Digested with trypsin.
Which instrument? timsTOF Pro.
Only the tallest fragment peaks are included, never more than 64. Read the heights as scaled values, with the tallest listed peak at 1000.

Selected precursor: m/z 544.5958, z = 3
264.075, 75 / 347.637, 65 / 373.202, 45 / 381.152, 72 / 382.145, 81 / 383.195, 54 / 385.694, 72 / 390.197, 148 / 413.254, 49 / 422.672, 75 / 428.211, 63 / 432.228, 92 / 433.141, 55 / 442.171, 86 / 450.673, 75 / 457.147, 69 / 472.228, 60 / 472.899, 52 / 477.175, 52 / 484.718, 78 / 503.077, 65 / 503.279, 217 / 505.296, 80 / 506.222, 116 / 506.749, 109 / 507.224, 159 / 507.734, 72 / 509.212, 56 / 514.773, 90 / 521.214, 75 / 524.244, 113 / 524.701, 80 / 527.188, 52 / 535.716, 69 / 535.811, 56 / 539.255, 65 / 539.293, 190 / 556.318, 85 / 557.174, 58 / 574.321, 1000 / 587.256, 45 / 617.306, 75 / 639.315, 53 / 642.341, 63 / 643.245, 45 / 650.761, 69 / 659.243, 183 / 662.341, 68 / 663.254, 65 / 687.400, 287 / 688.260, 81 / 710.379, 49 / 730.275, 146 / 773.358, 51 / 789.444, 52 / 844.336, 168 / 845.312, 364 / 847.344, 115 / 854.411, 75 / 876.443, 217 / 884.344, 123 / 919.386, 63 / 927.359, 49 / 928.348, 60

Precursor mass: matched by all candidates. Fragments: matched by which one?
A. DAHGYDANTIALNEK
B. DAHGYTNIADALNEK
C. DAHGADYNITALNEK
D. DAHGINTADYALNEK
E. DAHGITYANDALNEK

Option A. Match counts for b and y ions: 9 for A, 4 for B, 7 for C, 4 for D and 4 for E.

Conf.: confident, 99%
Peak assignments: 381.152: b4+, 390.197: y3+, 422.672: b8++, 428.211: int ALNE, 503.279: y4+, 521.214: b10-NH3++, 556.318: y5-H2O+, 574.321: y5+, 617.306: y11-H2O++, 659.243: b6+, 687.400: y6+, 730.275: b7+, 844.336: b8+, 927.359: b9-H2O+, 928.348: b9-NH3+